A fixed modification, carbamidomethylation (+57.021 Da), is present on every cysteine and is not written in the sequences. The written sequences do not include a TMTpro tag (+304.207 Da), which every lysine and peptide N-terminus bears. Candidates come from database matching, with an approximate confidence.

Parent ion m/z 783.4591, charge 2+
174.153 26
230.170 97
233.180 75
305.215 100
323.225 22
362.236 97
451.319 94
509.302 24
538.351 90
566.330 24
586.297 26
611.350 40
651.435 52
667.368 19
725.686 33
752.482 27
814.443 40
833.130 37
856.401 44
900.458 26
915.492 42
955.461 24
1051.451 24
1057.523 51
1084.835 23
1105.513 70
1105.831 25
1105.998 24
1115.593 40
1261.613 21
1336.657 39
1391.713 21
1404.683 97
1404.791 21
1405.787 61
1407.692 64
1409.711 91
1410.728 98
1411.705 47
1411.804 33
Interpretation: GVD[-18.0106]AQGTLSK
Confidence in the match: likely, 80%
Next best: anything else [unlikely, 20%]
Peaks accounted for: 305.215 = tag ion | 362.236 = b1 | 451.319 = y1 | 538.351 = y2 | 611.350 = b4-H2O | 651.435 = y3 | 752.482 = y4 | 814.443 = b6 | 915.492 = b7 | 1115.593 = b9

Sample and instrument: Organism: Homo sapiens. Conditions of this sample: run type: fraction series; material: spinal cord tissue; extract: high-pH reversed-phase peptide fraction; fraction: 87. Protease for the digest: trypsin. Fragmentation was carried out by HCD, with Orbitrap Astral as the instrument.